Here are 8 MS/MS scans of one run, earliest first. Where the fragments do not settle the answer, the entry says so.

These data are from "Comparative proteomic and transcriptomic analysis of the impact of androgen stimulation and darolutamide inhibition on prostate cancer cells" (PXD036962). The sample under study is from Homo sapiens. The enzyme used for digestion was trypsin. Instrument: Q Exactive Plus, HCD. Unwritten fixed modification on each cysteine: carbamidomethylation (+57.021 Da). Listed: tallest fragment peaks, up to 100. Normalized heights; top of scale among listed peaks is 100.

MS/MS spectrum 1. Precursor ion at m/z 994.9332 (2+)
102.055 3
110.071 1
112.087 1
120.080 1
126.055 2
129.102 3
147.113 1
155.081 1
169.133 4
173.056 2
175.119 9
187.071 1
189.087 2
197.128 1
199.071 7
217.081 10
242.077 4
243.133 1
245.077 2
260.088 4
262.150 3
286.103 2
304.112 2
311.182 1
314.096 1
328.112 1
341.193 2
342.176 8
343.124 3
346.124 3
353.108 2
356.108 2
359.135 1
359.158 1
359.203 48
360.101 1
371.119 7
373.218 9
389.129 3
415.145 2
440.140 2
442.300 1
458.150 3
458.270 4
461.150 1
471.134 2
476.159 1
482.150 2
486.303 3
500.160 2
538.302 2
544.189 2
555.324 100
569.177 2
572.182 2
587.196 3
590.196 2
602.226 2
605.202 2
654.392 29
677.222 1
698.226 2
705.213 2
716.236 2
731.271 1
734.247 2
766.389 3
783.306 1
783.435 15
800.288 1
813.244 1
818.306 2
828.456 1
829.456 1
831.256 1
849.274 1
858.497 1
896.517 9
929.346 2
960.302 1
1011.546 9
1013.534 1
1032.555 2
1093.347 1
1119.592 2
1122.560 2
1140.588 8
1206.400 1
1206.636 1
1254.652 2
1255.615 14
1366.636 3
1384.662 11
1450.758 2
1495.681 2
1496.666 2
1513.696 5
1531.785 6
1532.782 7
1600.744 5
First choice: GDSESEEDEDLEVPVPSR [99%]
Error: +1.2 ppm
Source protein: cAMP-dependent protein kinase type II-alpha regulatory subunit (PRKAR2A, P13861)
Peak annotations: 175.119 (y1); 262.150 (y2); 359.203 (y3); 458.270 (y4); 555.324 (y5); 654.392 (y6); 783.435 (y7); 896.517 (y8); 1011.546 (y9); 1140.588 (y10); 1255.615 (y11); 1384.662 (y12); 1513.696 (y13); 1600.744 (y14); 173.056 (b2); 260.088 (b3); 389.129 (b4); 476.159 (b5); 605.202 (b6); 734.247 (b7); 849.274 (b8); 1093.347 (b10); 341.193 (y3-18); 342.176 (y3-17); 538.302 (y5-17); 1366.636 (y12-18); 1495.681 (y13-18); 1496.666 (y13-17); 242.077 (b3-18); 371.119 (b4-18); 458.150 (b5-18); 587.196 (b6-18); 716.236 (b7-18); 831.256 (b8-18); 960.302 (b9-18); 169.133 (internal-VP-28); 189.087 (internal-SE-28); 197.128 (internal-VP); 199.071 (internal-SE-18); 217.081 (internal-SE); 243.133 (internal-LE); 245.077 (internal-ED); 286.103 (internal-SES-18); 304.112 (internal-SES); 328.112 (internal-ESE-18); 346.124 (internal-ESE); 360.101 (internal-DED); 461.150 (internal-SEED); 102.055 (immonium E); 112.087 (immonium R-17)

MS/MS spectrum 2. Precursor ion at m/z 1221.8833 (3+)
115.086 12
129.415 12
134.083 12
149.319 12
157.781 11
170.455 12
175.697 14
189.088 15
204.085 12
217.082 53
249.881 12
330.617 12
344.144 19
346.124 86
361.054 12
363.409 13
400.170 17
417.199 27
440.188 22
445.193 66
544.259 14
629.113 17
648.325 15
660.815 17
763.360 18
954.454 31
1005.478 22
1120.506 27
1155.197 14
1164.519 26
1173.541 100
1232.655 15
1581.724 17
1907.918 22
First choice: TDEVVSDQTDDIPGGNNPSTTEATVDLEDEKERS [90%]
Error: +2.4 ppm
Source protein: Zinc finger protein 280D (ZNF280D, Q6N043)
Peak annotations: 648.325 (y5); 763.360 (y6); 1005.478 (y8); 1120.506 (y9); 660.815 (y11^2+); 1173.541 (y22^2+); 217.082 (b2); 346.124 (b3); 445.193 (b4); 544.259 (b5); 1164.519 (y22-18^2+); 189.088 (a2); 417.199 (a4); 344.144 (internal-DEV); 440.188 (internal-PGGNN)

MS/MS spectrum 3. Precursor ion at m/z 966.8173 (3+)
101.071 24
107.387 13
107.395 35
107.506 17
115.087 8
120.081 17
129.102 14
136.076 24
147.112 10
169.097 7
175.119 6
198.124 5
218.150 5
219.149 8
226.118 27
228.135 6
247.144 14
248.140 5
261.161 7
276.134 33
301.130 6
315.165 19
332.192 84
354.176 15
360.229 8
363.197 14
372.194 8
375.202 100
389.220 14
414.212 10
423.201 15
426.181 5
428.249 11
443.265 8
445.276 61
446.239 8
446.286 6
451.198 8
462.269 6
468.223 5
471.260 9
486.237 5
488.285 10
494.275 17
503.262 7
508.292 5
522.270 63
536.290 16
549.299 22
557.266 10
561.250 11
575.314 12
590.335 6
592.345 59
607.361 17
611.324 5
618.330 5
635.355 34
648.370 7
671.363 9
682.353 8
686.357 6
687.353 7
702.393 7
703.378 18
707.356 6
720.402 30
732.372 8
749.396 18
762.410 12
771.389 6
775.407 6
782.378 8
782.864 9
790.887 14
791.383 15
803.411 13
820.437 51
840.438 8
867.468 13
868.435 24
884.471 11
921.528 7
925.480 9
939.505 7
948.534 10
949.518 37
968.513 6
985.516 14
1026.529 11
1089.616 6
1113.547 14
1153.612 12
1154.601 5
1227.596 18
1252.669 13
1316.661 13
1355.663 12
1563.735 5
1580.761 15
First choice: YHLM[Oxidation]PIITPAYPQQNSTYNVSTSTR [90%]
Error: +9.7 ppm
Source protein: Poly(A) polymerase gamma (PAPOLG, Q9BWT3)
Peak annotations: 175.119 (y1); 363.197 (y3); 301.130 (b2); 414.212 (b3); 561.250 (b4); 771.389 (b6); 884.471 (b7); 985.516 (b8); 1153.612 (b10); 1316.661 (b11); 707.356 (b12^2+); 446.239 (y4-18); 782.864 (y14-18^2+); 1089.616 (b10-64); 1252.669 (b11-64); 101.071 (immonium Q); 136.076 (immonium Y)

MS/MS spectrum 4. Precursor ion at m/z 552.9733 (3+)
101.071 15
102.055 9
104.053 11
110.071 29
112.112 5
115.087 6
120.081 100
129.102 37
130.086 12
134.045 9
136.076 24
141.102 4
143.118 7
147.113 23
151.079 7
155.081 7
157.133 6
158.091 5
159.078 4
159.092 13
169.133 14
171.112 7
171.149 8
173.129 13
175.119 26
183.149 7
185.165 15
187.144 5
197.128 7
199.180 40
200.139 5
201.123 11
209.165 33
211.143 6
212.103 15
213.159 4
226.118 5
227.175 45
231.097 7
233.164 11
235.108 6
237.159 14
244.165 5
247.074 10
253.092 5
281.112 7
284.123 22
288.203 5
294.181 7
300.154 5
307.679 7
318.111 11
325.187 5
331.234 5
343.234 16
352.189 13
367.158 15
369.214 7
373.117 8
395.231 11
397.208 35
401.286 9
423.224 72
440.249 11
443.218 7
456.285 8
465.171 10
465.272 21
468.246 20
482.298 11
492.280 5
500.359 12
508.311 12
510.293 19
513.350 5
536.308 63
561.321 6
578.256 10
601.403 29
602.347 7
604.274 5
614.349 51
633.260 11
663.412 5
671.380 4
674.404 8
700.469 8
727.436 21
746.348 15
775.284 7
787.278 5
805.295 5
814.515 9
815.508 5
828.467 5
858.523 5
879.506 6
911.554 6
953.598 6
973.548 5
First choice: IPDHDPAPNVTVLLR [90%]
Error: -0.9 ppm
Source protein: Ribosome-binding protein 1 (RRBP1, Q9P2E9)
Peak annotations: 175.119 (y1); 288.203 (y2); 401.286 (y3); 500.359 (y4); 601.403 (y5); 700.469 (y6); 814.515 (y7); 456.285 (y8^2+); 211.143 (b2); 578.256 (b5); 746.348 (b7); 158.091 (y1-17); 183.149 (a2); 110.071 (immonium H)

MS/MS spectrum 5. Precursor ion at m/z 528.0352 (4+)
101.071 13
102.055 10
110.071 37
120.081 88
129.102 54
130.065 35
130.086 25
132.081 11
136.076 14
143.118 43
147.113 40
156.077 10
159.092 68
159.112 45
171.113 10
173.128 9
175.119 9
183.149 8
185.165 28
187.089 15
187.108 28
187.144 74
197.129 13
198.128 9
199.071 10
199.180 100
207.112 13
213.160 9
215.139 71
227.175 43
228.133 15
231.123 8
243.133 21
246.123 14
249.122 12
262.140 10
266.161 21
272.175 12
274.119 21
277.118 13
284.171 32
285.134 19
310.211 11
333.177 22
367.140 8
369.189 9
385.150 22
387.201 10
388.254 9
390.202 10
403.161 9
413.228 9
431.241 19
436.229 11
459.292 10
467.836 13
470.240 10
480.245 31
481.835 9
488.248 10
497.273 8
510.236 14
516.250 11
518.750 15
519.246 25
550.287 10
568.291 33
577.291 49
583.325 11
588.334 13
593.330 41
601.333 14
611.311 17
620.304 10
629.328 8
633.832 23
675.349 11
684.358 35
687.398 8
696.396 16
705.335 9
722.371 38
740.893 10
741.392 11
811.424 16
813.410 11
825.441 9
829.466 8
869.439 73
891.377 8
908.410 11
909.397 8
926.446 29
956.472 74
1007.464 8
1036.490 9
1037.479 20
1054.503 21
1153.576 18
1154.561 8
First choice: LLESWLTLVQDDKHFHK [99%]
Error: +2.9 ppm
Source protein: Exportin-4 (XPO4, Q9C0E2)
Peak annotations: 147.113 (y1); 284.171 (y2); 431.241 (y3); 568.291 (y4); 696.396 (y5); 811.424 (y6); 926.446 (y7); 1054.503 (y8); 1153.576 (y9); 577.291 (y9^2+); 633.832 (y10^2+); 684.358 (y11^2+); 740.893 (y12^2+); 227.175 (b2); 629.328 (b5); 129.102 (y1-18); 130.086 (y1-17); 266.161 (y2-18); 413.228 (y3-18); 550.287 (y4-18); 1036.490 (y8-18); 1037.479 (y8-17); 518.750 (y8-18^2+); 519.246 (y8-17^2+); 675.349 (y11-18^2+); 611.311 (b5-18); 825.441 (b7-18); 199.180 (a2); 601.333 (a5); 369.189 (internal-SWL-18); 385.150 (internal-ESW-18); 387.201 (internal-SWL); 403.161 (internal-ESW); 488.248 (internal-SWLT); 101.071 (immonium Q); 102.055 (immonium E); 110.071 (immonium H); 120.081 (immonium F); 159.092 (immonium W); 741.392 (y12^2+ 13C)
Another precursor seems to contribute: VSFELFADK (2+, m/z 528.27): 187.108 (b2); 262.140 (y2); 333.177 (y3); 480.245 (y4); 593.330 (y5); 722.371 (y6); 869.439 (y7); 956.472 (y8)

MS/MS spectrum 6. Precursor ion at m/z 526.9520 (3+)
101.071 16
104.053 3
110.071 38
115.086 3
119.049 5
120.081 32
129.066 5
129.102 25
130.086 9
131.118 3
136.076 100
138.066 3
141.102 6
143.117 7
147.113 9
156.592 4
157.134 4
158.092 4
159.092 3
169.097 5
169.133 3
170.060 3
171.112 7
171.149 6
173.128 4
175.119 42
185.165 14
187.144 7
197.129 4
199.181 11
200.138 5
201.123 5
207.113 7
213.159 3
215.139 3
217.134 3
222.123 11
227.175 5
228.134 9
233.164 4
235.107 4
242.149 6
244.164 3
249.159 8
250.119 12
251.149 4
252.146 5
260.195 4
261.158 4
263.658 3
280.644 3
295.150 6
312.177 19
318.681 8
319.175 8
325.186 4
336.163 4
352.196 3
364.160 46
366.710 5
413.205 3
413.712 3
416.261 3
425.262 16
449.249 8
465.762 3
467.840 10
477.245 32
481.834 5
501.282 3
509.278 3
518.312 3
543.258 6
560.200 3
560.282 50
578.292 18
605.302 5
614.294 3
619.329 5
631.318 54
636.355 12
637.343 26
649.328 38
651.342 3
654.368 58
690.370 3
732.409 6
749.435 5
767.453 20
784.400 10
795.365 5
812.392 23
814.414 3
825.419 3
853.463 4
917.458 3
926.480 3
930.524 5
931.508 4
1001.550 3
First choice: KAFSQSYTLIQHR [65%]; or KAFSQSTYLIQHR [10%]
Peak annotations under the best match: 175.119 (y1); 312.177 (y2); 156.592 (y2^2+); 767.453 (y6); 930.524 (y7); 465.762 (y7^2+); 509.278 (y8^2+); 200.138 (b2); 649.328 (b6); 812.392 (b7); 158.092 (y1-17); 295.150 (y2-17); 325.186 (y5-17^2+); 749.435 (y6-18); 631.318 (b6-18); 795.365 (b7-17); 784.400 (a7); 101.071 (immonium Q); 110.071 (immonium H); 120.081 (immonium F); 136.076 (immonium Y)

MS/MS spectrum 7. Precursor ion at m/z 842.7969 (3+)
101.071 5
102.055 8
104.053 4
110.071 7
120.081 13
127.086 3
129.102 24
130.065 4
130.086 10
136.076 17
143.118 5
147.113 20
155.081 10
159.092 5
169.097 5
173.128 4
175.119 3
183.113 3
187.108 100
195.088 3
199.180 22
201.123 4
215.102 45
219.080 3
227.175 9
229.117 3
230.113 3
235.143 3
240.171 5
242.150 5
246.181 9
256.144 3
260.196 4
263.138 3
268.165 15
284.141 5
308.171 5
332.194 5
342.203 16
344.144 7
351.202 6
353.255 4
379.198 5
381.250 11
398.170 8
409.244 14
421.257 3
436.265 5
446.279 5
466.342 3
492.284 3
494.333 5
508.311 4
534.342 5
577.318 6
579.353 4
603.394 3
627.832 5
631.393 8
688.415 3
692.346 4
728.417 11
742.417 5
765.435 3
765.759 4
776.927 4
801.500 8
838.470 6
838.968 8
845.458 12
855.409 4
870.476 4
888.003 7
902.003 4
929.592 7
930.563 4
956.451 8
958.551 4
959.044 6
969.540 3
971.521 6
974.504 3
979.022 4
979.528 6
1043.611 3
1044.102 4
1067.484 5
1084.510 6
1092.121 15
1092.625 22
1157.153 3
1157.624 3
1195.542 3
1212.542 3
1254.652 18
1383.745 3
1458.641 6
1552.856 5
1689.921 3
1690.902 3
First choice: DVEPGILLHGLKPWTQYAVYVK [99%]
Error: +0.3 ppm
Source protein: Insulin-like growth factor 1 receptor (IGF1R, P08069)
Peak annotations: 147.113 (y1); 246.181 (y2); 409.244 (y3); 508.311 (y4); 579.353 (y5); 742.417 (y6); 870.476 (y7); 971.521 (y8); 1254.652 (y10); 627.832 (y10^2+); 1552.856 (y13); 776.927 (y13^2+); 1689.921 (y14); 845.458 (y14^2+); 902.003 (y15^2+); 958.551 (y16^2+); 1043.611 (y18^2+); 1092.121 (y19^2+); 728.417 (y19^3+); 215.102 (b2); 344.144 (b3); 974.504 (b17^2+); 129.102 (y1-18); 130.086 (y1-17); 187.108 (a2); 127.086 (internal-PG-28); 155.081 (internal-PG); 195.088 (internal-HG); 199.180 (internal-IL-28); 201.123 (internal-VE-28); 227.175 (internal-IL); 229.117 (internal-VE); 230.113 (internal-TQ); 235.143 (internal-VY-28); 256.144 (internal-PW-28); 263.138 (internal-VY); 268.165 (internal-PGI); 284.141 (internal-PW); 308.171 (internal-LHG); 381.250 (internal-PGIL); 421.257 (internal-LLHG); 436.265 (internal-HGLK); 494.333 (internal-PGILL); 631.393 (internal-PGILLH); 101.071 (immonium Q); 102.055 (immonium E); 110.071 (immonium H); 136.076 (immonium Y); 159.092 (immonium W); 1092.625 (y19^2+ 13C)

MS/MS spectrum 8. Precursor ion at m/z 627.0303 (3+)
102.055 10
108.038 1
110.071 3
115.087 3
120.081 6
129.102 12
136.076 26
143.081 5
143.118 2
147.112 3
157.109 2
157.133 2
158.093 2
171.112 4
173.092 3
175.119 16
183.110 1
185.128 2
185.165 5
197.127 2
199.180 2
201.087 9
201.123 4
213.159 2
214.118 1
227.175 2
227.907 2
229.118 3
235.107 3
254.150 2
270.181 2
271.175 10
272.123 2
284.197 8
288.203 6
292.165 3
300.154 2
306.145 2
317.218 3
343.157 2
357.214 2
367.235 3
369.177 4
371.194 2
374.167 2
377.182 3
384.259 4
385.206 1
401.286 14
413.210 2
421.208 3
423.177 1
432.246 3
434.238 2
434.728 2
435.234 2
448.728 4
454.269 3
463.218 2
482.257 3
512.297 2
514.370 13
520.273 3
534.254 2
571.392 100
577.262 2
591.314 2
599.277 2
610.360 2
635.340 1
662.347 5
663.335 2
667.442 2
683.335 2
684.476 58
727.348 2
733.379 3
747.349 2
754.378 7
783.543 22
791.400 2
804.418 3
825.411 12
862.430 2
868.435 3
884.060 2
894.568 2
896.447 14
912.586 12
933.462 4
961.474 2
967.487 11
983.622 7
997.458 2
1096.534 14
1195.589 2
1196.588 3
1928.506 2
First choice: YKEVYAAAAEVLGLILR [95%]
Error: +4.0 ppm
Source protein: DNA-dependent protein kinase catalytic subunit (PRKDC, P78527)
Peak annotations: 175.119 (y1); 288.203 (y2); 401.286 (y3); 514.370 (y4); 571.392 (y5); 684.476 (y6); 783.543 (y7); 912.586 (y8); 983.622 (y9); 292.165 (b2); 421.208 (b3); 520.273 (b4); 683.335 (b5); 754.378 (b6); 825.411 (b7); 413.210 (b7^2+); 896.447 (b8); 448.728 (b8^2+); 967.487 (b9); 1096.534 (b10); 1195.589 (b11); 157.109 (y1-18); 158.093 (y1-17); 271.175 (y2-17); 384.259 (y3-17); 894.568 (y8-18); 369.177 (b6-17^2+); 115.087 (internal-AA-28); 143.081 (internal-AA); 143.118 (internal-LG-28); 171.112 (internal-LG); 173.092 (internal-AE-28); 185.165 (internal-VL-28); 199.180 (internal-LI-28); 201.087 (internal-AE); 201.123 (internal-EV-28); 213.159 (internal-VL); 214.118 (internal-AAA); 227.175 (internal-LI); 229.118 (internal-EV); 235.107 (internal-YA); 270.181 (internal-VLG); 272.123 (internal-AAE); 284.197 (internal-LGL); 300.154 (internal-AEV); 306.145 (internal-YAA); 357.214 (internal-KEV); 371.194 (internal-AAEV); 377.182 (internal-YAAA); 463.218 (internal-EVYA); 102.055 (immonium E); 136.076 (immonium Y); 1196.588 (b11 13C)